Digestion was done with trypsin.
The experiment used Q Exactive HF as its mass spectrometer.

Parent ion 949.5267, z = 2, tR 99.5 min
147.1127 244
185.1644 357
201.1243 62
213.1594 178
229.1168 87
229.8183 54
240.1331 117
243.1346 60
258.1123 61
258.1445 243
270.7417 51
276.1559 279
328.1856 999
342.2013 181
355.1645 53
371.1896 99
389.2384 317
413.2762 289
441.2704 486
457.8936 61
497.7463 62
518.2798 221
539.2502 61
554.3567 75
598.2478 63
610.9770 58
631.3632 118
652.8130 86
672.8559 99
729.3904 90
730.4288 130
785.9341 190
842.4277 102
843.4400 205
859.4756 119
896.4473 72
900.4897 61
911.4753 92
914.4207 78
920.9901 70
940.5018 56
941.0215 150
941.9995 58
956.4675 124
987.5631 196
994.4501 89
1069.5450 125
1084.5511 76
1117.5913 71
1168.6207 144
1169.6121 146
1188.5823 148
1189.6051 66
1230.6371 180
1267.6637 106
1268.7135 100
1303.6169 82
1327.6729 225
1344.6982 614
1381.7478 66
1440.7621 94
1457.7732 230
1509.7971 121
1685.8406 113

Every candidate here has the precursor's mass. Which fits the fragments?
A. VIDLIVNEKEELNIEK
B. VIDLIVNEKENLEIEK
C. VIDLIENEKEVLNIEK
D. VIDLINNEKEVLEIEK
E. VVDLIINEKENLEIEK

Chosen: D (VIDLINNEKEVLEIEK). Matching the b and y ions to the spectrum gives 14 for A, 16 for B, 14 for C, 22 for D and 6 for E.

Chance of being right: 0.99
Matched peaks:
328.1856: b3
1344.6982: y11
441.2704: b4
185.1644: a2
389.2384: y3
413.2762: a4
276.1559: y2
147.1127: y1
258.1445: y2-H2O
1457.7732: y12
1327.6729: y11-NH3
518.2798: y4
843.4400: y14++
987.5631: y8
785.9341: y13++
342.2013: internal-IDL
1230.6371: y10
213.1594: b2
941.0215: precursor-NH3++
1168.6207: b10
730.4288: y6
1509.7971: b13
859.4756: y7
631.3632: y5
672.8559: y11++
1440.7621: y12-NH3
911.4753: b8
729.3904: y12++
229.1168: internal-ID
554.3567: b5
201.1243: internal-ID-CO
243.1346: internal-LE